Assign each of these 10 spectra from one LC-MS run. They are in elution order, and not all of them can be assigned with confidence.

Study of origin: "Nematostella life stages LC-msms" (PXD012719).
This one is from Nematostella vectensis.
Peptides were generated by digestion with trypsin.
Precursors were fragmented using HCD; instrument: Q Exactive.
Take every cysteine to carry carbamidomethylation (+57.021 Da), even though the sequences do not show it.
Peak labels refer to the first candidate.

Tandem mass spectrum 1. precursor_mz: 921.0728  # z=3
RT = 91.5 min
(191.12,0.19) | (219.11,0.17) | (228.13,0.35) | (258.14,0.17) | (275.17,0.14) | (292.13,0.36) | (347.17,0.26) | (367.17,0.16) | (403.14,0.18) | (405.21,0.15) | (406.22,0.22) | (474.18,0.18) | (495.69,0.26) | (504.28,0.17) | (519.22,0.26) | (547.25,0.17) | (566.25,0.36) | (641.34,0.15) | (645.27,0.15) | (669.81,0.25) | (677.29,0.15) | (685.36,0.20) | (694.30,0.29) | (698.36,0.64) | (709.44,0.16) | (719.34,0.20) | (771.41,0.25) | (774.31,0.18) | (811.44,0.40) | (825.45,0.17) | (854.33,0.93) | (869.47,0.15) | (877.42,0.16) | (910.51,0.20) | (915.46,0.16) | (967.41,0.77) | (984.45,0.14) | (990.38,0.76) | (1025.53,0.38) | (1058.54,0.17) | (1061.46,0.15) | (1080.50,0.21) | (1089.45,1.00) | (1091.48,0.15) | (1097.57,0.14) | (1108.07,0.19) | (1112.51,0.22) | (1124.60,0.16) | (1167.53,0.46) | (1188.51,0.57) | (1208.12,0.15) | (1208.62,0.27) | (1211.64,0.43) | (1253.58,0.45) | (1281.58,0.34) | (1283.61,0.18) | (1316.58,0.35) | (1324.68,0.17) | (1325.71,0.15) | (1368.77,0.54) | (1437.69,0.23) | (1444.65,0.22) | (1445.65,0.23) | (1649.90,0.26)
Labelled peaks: 275.17 -> y2 +QK | 406.22 -> y3 +M | 566.25 -> y4 +C | 694.30 -> y5 +Q | 854.33 -> y6 +C | 967.41 -> y7 +L | 1080.50 -> y8 +L | 1167.53 -> y9 +S | 1281.58 -> y10 +N | 1444.65 -> y11 +Y | 367.17 -> b3 +TQH | 645.27 -> b5 +YD | 774.31 -> b6 +E | 990.38 -> b8 +TD | 495.69 -> b8²⁺ | 1089.45 -> b9 +V | 1188.51 -> b10 +V | 1316.58 -> b11 +Q | 258.14 -> y2-NH3 | 677.29 -> y5-NH3 | 877.42 -> y14-NH3²⁺ | 1061.46 -> a9 | 228.13 -> internal-VQ | 292.13 -> internal-QY | 1445.65 -> y11+i
First choice: TQHYDETDVVQYNSLLCQCMQK isolated at M+1
Confidence: 99%
Formula: C115H178N32O41S3 | Monoisotopic mass: 2759.1989 Da | Intensity explained: 50% | Observed mass: 2760.197 Da (M+1 peak)

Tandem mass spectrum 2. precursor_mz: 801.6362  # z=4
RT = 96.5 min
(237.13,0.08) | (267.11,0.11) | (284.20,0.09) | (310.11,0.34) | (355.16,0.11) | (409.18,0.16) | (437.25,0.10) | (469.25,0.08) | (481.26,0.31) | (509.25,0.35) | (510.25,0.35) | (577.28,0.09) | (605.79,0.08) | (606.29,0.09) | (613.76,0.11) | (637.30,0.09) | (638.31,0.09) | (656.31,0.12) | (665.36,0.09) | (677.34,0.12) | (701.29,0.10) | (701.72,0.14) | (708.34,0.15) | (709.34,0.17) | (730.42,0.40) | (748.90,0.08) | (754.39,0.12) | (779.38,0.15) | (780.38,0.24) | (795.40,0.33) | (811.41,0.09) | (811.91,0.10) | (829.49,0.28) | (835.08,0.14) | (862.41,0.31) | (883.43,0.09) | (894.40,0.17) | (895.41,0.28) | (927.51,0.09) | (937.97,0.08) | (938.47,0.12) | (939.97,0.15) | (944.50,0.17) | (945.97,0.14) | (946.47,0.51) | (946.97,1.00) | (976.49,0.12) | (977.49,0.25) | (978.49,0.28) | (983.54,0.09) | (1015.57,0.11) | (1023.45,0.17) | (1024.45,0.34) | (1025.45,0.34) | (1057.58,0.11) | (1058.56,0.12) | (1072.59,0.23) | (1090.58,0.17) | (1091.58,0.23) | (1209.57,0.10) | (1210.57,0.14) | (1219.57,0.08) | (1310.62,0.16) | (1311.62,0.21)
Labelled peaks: 730.42 -> y6 | 829.49 -> y7 +V | 1015.57 -> y8 +W | 1072.59 -> y9 +G | 883.43 -> y15²⁺ | 939.97 -> y16²⁺ +I | 835.08 -> y21³⁺ | 310.11 -> b2 +(carb)-EH | 409.18 -> b3 +V | 701.29 -> b5 +YE | 613.76 -> b9²⁺
First choice: (carb)-EHVYEPQYHVIYDDGDKGWVTVNQLR
Confidence: 30%
Not ruled out: none of these (70%)
Observed mass: 3202.516 Da

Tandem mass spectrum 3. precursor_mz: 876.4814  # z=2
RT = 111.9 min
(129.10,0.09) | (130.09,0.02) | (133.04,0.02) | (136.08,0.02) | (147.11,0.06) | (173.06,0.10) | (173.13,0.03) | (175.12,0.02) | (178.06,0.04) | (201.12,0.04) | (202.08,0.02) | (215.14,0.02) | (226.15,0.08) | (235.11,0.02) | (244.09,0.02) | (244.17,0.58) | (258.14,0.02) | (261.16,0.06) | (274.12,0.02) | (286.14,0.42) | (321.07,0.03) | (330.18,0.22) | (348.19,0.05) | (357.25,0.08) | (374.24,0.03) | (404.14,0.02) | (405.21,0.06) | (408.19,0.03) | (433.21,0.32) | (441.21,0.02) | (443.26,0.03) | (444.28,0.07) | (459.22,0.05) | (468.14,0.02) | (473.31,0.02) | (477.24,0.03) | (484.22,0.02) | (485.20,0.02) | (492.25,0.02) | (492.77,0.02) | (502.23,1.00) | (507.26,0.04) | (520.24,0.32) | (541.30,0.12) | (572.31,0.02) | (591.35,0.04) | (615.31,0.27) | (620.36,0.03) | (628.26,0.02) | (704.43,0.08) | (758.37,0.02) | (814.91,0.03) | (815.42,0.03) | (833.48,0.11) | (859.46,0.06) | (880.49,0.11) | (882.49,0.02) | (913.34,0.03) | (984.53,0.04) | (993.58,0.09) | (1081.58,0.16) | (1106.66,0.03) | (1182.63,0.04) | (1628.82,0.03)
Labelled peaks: 147.11 -> y1 +K | 261.16 -> y2 +N | 374.24 -> y3 +I | 473.31 -> y4 +V | 880.49 -> y7 +PYF | 993.58 -> y8 +L | 1106.66 -> y9 +I | 201.12 -> b2 +IS | 758.37 -> b7 | 129.10 -> y1-H2O | 130.09 -> y1-NH3 | 628.26 -> b6-NH3 | 173.13 -> a2 | 136.08 -> immonium Y
First choice: ISSNDQILPYFVINK isolated at M+1
Confidence: 90%
Formula: C81H127N19O24 | Monoisotopic mass: 1749.9301 Da | Intensity explained: 12% | Observed mass: 1750.948 Da (M+1 peak)

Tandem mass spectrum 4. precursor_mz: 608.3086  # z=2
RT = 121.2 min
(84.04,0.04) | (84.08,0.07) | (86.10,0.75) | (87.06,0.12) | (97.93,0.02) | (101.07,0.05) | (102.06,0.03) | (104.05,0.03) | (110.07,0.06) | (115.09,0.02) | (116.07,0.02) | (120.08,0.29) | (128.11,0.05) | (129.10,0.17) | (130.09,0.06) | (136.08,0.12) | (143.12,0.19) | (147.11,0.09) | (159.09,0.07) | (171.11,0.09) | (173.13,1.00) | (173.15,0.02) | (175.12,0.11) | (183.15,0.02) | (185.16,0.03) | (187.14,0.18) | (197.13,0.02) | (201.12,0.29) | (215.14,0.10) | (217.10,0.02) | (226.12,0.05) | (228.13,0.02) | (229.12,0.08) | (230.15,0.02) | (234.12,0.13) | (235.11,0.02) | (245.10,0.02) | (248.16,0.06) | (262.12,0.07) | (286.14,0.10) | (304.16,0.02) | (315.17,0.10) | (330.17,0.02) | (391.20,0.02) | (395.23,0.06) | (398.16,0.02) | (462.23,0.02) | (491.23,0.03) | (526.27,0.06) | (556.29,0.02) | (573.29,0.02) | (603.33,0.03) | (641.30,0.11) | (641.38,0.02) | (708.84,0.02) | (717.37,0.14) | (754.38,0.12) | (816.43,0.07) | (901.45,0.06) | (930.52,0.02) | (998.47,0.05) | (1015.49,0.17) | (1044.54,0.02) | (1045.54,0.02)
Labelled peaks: 147.11 -> y1 +K | 248.16 -> y2 +T | 395.23 -> y3 +F | 526.27 -> y4 +M | 641.30 -> y5 +D | 754.38 -> y6 +I | 901.45 -> y7 +F | 1015.49 -> y8 +N | 201.12 -> b2 +SI | 315.17 -> b3 +N | 462.23 -> b4 +F | 129.10 -> y1-H2O | 130.09 -> y1-NH3 | 230.15 -> y2-H2O | 998.47 -> y8-NH3 | 173.13 -> a2 | 228.13 -> internal-IN | 229.12 -> internal-ID | 234.12 -> internal-NF-CO | 262.12 -> internal-NF | 84.08 -> immonium K-NH3 | 86.10 -> immonium L/I | 87.06 -> immonium N | 104.05 -> immonium M | 120.08 -> immonium F
First choice: SINFIDMFTK
Confidence: 99%
Formula: C56H86N12O16S | Monoisotopic mass: 1214.6005 Da | Intensity explained: 68% | Observed mass: 1214.603 Da

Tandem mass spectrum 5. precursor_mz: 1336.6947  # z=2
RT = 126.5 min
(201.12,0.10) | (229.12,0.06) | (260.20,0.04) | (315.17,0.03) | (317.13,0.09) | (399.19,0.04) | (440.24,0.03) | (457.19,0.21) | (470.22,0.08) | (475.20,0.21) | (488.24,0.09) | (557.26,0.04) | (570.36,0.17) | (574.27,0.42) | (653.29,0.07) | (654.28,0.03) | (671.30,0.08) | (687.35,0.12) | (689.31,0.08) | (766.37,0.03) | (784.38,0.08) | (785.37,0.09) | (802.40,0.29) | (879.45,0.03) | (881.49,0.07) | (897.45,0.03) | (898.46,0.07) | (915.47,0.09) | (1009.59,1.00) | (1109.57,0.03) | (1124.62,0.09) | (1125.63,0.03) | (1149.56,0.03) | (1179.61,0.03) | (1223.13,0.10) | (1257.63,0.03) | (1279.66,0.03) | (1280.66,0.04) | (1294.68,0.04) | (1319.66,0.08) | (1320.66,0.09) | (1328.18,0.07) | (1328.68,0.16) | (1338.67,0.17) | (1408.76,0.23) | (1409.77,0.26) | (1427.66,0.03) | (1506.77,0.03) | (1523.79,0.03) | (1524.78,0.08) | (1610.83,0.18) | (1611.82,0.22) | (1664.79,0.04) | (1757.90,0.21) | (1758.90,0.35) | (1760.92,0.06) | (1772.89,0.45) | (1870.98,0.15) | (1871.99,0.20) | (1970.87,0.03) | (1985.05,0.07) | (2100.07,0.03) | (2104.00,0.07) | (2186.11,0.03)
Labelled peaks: 260.20 -> y2 +LK | 570.36 -> y6 | 1009.59 -> y9 +PWR | 1124.62 -> y10 +D | 1408.76 -> y13 +GNL | 1523.79 -> y14 +N(deam) | 1610.83 -> y15 +S | 1757.90 -> y16 +F | 879.45 -> y16²⁺ | 1870.98 -> y17 +I | 229.12 -> b2 +DI | 488.24 -> b5 +STA | 689.31 -> b7 +SN | 802.40 -> b8 +I | 915.47 -> b9 +I | 1149.56 -> b11 +FS | 1506.77 -> y14-NH3 | 399.19 -> b4-H2O | 470.22 -> b5-H2O | 557.26 -> b6-H2O | 671.30 -> b7-H2O | 784.38 -> b8-H2O | 785.37 -> b8-NH3 | 897.45 -> b9-H2O | 898.46 -> b9-NH3 | 201.12 -> a2 | 1328.18 -> prec-NH3²⁺ | 315.17 -> internal-SNI | 440.24 -> internal-PWR | 1328.68 -> prec-NH3²⁺+i | 1409.77 -> y13+i | 1611.82 -> y15+i | 1758.90 -> y16+i | 1871.99 -> y17+i
First choice: DISTASNIIFSN(deam)GNLDPWRPGGVLK
Confidence: 90%
Not ruled out: DISTASNIIFSNGN(deam)LDPWRPGGVLK (5%)
Formula: C119H186N32O38 | Monoisotopic mass: 2671.3606 Da | Intensity explained: 63% | Observed mass: 2671.375 Da

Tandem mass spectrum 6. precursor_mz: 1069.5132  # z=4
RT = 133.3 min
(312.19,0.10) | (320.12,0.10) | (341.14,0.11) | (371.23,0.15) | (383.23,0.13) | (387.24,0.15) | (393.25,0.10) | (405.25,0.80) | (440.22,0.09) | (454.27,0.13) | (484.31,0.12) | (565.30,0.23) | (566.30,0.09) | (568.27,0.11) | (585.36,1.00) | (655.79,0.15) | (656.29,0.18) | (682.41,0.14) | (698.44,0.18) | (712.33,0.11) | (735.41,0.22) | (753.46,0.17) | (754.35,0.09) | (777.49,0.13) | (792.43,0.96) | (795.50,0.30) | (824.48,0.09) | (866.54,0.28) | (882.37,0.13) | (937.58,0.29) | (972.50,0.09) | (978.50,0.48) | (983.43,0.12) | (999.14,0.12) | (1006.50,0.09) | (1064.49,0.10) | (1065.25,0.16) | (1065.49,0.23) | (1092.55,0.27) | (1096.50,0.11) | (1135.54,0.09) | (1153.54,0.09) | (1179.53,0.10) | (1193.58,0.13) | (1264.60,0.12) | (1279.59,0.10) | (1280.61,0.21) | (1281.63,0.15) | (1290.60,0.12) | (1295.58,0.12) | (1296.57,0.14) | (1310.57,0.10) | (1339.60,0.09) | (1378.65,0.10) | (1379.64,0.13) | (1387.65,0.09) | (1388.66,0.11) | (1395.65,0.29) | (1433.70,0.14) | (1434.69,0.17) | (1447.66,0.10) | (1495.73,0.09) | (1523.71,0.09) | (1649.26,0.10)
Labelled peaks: 393.25 -> y3 +FVK | 565.30 -> y5 +GD | 735.41 -> y7 +GL | 792.43 -> y8 +G | 978.50 -> y9 +W | 1092.55 -> y10 +N | 1193.58 -> y11 +T | 1280.61 -> y12 +S | 1395.65 -> y13 +D | 1290.60 -> y33³⁺ | 405.25 -> b3 +YKI | 972.50 -> b8 | 1387.65 -> b11 +WND | 387.24 -> b3-H2O | 320.12 -> internal-GDF | 341.14 -> internal-PQD | 440.22 -> internal-PQDV | 568.27 -> internal-PQDVQ | 754.35 -> internal-PQDVQW | 1388.66 -> b11+i
First choice: YKIPQDVQWNDIEYMKDHLDFTVDSTNWGGLGDFVK isolated at M+1
Confidence: 65%
Not ruled out: YKIPQDVQWN(deam)DIEYMKDHLDFTVDSTNWGGLGDFVK (20%)
Observed mass: 4274.024 Da (M+1 peak)

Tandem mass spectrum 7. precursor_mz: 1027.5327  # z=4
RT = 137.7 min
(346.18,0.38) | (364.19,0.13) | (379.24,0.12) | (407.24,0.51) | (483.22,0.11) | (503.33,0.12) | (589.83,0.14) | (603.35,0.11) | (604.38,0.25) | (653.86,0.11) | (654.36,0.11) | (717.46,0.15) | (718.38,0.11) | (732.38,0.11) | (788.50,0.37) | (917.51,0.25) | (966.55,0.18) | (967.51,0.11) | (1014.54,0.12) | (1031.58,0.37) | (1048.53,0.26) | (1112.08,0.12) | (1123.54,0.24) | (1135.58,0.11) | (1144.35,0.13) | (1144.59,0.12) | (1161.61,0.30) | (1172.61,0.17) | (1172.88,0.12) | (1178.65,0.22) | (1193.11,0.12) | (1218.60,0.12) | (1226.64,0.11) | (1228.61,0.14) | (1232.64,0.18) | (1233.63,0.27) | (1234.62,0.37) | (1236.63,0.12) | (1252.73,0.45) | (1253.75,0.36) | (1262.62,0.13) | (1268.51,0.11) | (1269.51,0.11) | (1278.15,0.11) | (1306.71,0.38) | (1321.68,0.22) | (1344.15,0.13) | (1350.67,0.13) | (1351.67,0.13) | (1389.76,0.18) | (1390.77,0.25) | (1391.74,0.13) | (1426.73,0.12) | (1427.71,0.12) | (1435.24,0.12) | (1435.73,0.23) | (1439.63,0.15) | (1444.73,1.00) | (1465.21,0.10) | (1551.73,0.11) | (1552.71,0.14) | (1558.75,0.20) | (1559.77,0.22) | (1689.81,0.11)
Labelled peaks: 503.33 -> y4 | 604.38 -> y5 +T | 717.46 -> y6 +I | 788.50 -> y7 +A | 1031.58 -> y9 +NE | 1178.65 -> y10 +F | 589.83 -> y10²⁺ | 1306.71 -> y12 +GA | 653.86 -> y12²⁺ | 1135.58 -> y20²⁺ | 1193.11 -> y21²⁺ +D | 1278.15 -> y23²⁺ +GL | 1321.68 -> y24²⁺ +S | 1435.24 -> y26²⁺ +NL | 1233.63 -> y33³⁺ | 407.24 -> b4 | 603.35 -> b6 +PV | 718.38 -> b7 +D | 1123.54 -> b10 +FEE | 1236.63 -> b11 +L | 1350.67 -> b12 +N | 732.38 -> b13²⁺ +L | 1218.60 -> b22²⁺ | 1161.61 -> y10-NH3 | 1426.73 -> y26-NH3²⁺ | 379.24 -> a4 | 346.18 -> internal-SYL-H2O | 364.19 -> internal-SYL | 654.36 -> y12²⁺+i | 1351.67 -> b12+i | 1435.73 -> y26²⁺+i
First choice: HIGVPVDFEELNLSGLDIKDEDSYLGAFNEAITSIKR isolated at M+2
Confidence: 90%
Formula: C183H286N46O61 | Monoisotopic mass: 4104.0692 Da | Intensity explained: 48% | Observed mass: 4106.102 Da (M+2 peak)

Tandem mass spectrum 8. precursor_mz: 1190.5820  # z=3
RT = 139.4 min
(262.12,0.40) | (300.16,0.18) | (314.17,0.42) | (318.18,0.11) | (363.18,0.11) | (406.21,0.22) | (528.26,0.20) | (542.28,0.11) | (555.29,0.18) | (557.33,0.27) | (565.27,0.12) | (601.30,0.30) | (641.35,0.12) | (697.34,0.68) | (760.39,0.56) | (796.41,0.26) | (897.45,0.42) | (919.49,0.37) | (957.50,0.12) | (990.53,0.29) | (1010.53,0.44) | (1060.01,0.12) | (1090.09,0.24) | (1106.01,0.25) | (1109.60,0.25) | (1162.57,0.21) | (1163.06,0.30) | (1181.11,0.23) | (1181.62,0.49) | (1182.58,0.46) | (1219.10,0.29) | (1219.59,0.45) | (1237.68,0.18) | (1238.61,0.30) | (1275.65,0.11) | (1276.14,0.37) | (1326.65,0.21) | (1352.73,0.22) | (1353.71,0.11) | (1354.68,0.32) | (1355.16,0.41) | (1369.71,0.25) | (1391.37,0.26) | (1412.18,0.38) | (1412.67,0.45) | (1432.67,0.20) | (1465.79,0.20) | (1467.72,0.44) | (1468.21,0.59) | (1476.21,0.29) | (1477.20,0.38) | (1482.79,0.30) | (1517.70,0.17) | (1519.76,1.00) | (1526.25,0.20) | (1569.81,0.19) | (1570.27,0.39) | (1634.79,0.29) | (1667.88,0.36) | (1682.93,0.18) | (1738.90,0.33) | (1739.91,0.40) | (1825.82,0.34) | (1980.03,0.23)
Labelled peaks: 363.18 -> y3 +SEK | 565.27 -> y5 +MA | 1238.61 -> y11 | 1519.76 -> y14 +PAL | 760.39 -> y14²⁺ | 1106.01 -> y20²⁺ | 1162.57 -> y21²⁺ +I | 1219.10 -> y22²⁺ +L | 1275.65 -> y23²⁺ +L | 1354.68 -> y25²⁺ +GT | 1412.18 -> y26²⁺ +D | 1476.21 -> y27²⁺ +Q | 318.18 -> b3 +GLF | 1634.79 -> b15 | 1467.72 -> y27-NH3²⁺ | 601.30 -> b6-H2O
First choice: GLFN(deam)SVQDGTLLIDCSTIDPALSKEISEMASEK
Confidence: 70%
Not ruled out: GLFNSVQDGTLLIDCSTIDPALSKEISEMASEK isolated at M+1 (15%)
Observed mass: 3568.724 Da

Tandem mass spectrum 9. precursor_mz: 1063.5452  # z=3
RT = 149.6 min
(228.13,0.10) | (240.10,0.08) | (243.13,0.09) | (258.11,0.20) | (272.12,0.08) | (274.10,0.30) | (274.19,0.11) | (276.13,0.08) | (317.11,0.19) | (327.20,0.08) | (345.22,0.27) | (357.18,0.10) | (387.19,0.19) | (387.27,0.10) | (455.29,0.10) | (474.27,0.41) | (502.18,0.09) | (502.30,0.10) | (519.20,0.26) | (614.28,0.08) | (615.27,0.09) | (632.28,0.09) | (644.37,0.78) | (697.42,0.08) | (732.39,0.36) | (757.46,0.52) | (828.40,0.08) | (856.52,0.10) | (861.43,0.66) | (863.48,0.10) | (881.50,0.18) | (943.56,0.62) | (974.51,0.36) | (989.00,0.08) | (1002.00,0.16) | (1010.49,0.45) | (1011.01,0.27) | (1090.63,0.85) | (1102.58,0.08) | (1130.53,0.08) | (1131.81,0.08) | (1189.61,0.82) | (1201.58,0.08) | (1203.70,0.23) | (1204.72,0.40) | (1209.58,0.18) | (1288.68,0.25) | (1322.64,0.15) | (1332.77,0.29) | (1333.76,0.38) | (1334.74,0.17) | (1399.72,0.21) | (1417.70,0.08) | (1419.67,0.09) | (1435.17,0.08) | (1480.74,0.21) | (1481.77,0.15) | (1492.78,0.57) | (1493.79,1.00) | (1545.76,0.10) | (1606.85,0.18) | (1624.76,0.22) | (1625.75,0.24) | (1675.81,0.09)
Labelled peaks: 274.19 -> y2 +VR | 387.27 -> y3 +I | 502.30 -> y4 +D | 732.39 -> y6 +TE | 861.43 -> y7 +E | 974.51 -> y8 +I | 1102.58 -> y9 +Q | 1189.61 -> y10 +S | 1288.68 -> y11 +V | 1417.70 -> y12 +E | 1545.76 -> y13 +Q | 455.29 -> b4 | 697.42 -> b6 +LE | 1399.72 -> b13 | 881.50 -> b8-H2O | 357.18 -> internal-NEI
First choice: VLIELETTLGSNEIEQEVSQIETEDIVR isolated at M+2
Confidence: 60%
Not ruled out: VLIELETTLGSNEIEQ(deam)EVSQIETEDIVR isolated at M+1 (20%); VLIELETTLGSN(deam)EIEQEVSQIETEDIVR isolated at M+1 (15%)
Observed mass: 3187.614 Da (M+2 peak)

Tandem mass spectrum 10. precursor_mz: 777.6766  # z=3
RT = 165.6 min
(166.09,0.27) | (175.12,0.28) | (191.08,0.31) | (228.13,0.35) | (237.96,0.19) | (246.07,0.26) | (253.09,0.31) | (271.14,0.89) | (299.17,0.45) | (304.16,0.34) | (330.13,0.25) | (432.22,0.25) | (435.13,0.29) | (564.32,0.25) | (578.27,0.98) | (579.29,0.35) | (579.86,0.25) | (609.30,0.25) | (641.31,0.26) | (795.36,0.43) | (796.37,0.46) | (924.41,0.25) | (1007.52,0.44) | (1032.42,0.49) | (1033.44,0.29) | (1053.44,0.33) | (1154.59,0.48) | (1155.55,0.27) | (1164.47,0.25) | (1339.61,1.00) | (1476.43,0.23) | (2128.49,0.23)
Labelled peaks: 175.12 -> y1 +R | 609.30 -> y5 | 795.36 -> y7 +GE | 924.41 -> y8 +E | 1053.44 -> y9 +E | 641.31 -> b5
First choice: AFVHWYVGEGMEEGEFSEAR isolated at M+1
Confidence: 90%
Formula: C105H144N26O33S | Monoisotopic mass: 2329.0110 Da | Intensity explained: 15% | Observed mass: 2330.008 Da (M+1 peak)